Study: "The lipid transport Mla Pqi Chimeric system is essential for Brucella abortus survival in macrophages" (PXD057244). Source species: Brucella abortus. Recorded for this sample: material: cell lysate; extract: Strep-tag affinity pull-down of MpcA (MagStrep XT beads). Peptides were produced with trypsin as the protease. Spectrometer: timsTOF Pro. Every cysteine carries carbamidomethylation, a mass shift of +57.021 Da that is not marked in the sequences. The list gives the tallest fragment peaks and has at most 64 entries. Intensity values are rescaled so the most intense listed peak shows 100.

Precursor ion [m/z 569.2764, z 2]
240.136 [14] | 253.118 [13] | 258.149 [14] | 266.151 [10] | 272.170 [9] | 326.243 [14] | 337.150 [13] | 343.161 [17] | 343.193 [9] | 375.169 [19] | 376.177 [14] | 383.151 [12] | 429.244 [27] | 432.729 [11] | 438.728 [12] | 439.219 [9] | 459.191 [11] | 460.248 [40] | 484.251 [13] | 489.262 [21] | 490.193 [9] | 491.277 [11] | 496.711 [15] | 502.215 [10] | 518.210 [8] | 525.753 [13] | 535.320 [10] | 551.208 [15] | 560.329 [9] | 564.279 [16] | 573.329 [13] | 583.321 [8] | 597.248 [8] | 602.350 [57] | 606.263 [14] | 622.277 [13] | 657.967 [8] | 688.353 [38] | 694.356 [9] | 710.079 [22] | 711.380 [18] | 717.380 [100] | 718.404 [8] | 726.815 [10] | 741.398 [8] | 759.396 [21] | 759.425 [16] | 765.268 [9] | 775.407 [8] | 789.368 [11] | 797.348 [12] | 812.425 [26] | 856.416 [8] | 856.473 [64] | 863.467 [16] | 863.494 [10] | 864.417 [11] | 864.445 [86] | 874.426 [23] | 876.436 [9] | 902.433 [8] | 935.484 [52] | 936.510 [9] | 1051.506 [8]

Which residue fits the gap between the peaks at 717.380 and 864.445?
The separation is 147.065, consistent with phenylalanine (F) at residue mass 147.068.

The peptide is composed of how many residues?
Number of residues: 10.

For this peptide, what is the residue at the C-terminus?
Lysine (K).

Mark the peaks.
489.262	y4
602.350	y5 +I
717.380	y6 +D
864.445	y7 +F
432.729	y7^2+
935.484	y8 +A
525.753	y9^2+ +D
343.161	int. DIN

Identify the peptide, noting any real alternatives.
* SDAFDINDLK (prob. 99%)
Apparently also in the isolation window: LLVTGGLPDPR, 2+, precursor 569.33. Ions: y2 272.170, b3 326.243, y4 484.251, y7 711.380, y8 812.425